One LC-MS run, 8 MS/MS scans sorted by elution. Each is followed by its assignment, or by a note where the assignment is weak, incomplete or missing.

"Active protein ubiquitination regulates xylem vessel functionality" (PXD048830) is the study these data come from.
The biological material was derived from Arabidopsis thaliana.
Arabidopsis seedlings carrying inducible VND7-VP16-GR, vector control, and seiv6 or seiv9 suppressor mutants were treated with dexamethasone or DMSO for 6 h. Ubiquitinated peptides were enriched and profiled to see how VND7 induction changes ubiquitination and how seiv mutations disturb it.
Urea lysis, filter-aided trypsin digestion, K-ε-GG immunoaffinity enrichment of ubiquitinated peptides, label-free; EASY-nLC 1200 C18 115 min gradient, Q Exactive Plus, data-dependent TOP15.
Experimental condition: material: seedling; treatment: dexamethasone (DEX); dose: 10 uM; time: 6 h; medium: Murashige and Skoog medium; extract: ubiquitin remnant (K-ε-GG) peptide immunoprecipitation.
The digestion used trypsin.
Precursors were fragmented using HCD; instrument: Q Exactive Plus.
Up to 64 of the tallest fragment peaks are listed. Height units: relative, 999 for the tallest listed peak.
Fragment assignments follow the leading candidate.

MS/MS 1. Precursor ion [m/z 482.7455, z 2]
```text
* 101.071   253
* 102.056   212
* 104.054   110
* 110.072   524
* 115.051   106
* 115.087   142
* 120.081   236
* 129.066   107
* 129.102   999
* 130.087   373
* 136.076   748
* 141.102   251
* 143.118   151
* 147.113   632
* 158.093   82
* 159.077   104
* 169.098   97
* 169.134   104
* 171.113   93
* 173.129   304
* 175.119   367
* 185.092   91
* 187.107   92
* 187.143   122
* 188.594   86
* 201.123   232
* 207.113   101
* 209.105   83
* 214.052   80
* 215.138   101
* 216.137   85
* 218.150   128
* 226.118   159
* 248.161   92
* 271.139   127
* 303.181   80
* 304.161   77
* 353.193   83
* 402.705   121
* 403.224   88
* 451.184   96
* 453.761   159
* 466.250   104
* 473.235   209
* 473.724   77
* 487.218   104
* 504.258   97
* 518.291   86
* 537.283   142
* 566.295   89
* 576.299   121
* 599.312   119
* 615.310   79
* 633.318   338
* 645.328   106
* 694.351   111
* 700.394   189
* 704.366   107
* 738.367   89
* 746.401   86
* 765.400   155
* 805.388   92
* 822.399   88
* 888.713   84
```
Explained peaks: y1 = 175.119; y2 = 304.161; y3 = 403.224; y4 = 566.295; y5 = 694.351; y6 = 822.399; b3 = 271.139; y1-NH3 = 158.093; y6-NH3 = 805.388; y6-H2O++ = 402.705; a2 = 115.087; imm Q = 101.071; imm E = 102.056; imm Y = 136.076
Candidate: AAQQYVER
Probability correct: 90%
Mods: none
Order not shown by the fragments: none

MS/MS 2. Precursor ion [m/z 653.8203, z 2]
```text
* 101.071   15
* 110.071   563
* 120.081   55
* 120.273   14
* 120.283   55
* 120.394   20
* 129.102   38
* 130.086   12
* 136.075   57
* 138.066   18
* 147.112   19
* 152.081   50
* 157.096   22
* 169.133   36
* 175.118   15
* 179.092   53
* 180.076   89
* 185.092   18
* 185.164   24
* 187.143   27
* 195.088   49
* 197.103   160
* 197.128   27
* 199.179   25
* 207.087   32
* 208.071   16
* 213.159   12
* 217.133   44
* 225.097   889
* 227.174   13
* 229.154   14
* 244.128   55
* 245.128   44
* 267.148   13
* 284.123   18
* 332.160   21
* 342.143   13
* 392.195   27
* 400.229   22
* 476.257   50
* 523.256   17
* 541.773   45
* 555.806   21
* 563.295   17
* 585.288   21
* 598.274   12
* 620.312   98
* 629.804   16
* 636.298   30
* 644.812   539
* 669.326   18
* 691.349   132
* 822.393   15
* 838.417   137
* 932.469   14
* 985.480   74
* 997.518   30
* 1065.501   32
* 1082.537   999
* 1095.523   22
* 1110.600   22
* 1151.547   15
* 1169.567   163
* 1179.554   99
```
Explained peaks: no ion series assigned
Candidate: no peptide assigned

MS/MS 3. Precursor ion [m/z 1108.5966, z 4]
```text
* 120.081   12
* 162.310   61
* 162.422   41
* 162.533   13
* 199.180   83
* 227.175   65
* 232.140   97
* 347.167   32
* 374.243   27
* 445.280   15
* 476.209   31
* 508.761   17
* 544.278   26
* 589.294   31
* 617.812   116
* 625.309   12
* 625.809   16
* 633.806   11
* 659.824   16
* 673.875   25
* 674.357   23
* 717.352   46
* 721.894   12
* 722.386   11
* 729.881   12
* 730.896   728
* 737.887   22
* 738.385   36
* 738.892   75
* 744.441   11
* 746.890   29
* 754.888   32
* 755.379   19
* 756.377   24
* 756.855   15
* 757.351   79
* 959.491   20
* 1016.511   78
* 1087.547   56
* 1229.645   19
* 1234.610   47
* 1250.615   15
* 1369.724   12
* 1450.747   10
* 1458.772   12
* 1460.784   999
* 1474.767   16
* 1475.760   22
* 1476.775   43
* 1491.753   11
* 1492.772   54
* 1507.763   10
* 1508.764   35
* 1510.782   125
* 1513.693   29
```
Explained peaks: no ion series assigned
Candidate: unknown

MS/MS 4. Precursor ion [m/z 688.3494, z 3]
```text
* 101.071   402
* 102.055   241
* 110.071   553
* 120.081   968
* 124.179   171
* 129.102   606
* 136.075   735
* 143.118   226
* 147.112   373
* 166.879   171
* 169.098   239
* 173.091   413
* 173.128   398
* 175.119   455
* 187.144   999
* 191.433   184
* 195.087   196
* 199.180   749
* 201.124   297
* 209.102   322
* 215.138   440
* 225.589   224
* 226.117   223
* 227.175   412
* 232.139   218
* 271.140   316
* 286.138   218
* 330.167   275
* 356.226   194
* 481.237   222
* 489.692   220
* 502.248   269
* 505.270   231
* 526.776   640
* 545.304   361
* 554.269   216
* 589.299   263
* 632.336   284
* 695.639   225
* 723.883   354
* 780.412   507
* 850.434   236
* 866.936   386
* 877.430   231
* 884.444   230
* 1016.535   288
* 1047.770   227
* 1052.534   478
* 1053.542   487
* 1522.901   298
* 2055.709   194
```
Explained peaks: no ion series assigned
Candidate: no confident match

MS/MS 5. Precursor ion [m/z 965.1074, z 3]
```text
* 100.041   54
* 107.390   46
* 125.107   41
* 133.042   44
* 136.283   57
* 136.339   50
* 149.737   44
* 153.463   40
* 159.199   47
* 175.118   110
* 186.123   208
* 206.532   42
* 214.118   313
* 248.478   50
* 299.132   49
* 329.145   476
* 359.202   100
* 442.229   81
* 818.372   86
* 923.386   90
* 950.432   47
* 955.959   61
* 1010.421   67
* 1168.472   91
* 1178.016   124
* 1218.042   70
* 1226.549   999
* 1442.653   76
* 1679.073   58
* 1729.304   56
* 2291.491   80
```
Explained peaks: y1 = 175.118; y9 = 923.386; y10 = 1010.421; y23++ = 1178.016; y24++ = 1226.549; b2 = 214.118; b3 = 329.145; b4 = 442.229; y24-NH3++ = 1218.042; a2 = 186.123
Candidate: NVDLPPGASSSK[+114.0429]EEVTGTSSGMGGETER
Probability correct: 90%
Mods: a diglycine remnant of ubiquitin on K12
Order not shown by the fragments: N1-V2, P6-T18, S20-E27

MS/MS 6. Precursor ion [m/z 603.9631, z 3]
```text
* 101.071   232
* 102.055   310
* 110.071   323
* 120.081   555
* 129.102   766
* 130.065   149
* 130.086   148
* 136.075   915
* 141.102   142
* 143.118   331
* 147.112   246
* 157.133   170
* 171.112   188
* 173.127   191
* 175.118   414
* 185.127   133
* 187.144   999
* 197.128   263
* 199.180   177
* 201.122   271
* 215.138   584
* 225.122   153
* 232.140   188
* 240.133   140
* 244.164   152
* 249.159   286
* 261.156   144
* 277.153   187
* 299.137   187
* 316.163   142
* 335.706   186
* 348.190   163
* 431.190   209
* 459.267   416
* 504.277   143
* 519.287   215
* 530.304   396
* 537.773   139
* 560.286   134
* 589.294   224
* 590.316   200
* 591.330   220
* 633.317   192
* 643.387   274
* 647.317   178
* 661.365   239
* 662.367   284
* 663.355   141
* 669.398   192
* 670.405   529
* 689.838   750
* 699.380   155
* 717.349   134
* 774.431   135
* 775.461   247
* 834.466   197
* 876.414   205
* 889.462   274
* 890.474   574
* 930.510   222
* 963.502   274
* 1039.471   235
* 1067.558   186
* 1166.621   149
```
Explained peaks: y1 = 175.118; y4 = 504.277; y5 = 633.317; y7 = 876.414; y8 = 1039.471; y10++ = 689.838; b10++ = 589.294; b3-H2O = 240.133; imm E = 102.055; imm Y = 136.075
Candidate: ASVSSPK[+114.0429]YGWEDITR
Probability correct: 75%

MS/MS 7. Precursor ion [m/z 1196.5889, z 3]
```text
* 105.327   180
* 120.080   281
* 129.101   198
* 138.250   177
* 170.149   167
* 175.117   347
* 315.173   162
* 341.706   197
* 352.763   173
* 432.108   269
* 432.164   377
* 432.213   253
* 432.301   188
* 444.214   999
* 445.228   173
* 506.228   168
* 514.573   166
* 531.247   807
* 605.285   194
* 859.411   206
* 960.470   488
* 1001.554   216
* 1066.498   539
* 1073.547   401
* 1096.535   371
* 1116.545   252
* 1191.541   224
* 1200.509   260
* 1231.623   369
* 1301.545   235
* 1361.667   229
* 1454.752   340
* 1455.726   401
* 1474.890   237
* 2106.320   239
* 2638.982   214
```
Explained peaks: no ion series assigned
Candidate: none found

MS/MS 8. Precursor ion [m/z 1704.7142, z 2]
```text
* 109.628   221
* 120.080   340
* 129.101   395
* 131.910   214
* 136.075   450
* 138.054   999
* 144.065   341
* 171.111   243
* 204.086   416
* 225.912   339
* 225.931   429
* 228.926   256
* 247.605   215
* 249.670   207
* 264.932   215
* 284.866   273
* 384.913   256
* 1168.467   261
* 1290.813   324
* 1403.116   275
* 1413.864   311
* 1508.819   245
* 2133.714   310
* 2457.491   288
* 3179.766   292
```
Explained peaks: no ion series assigned
Candidate: not identified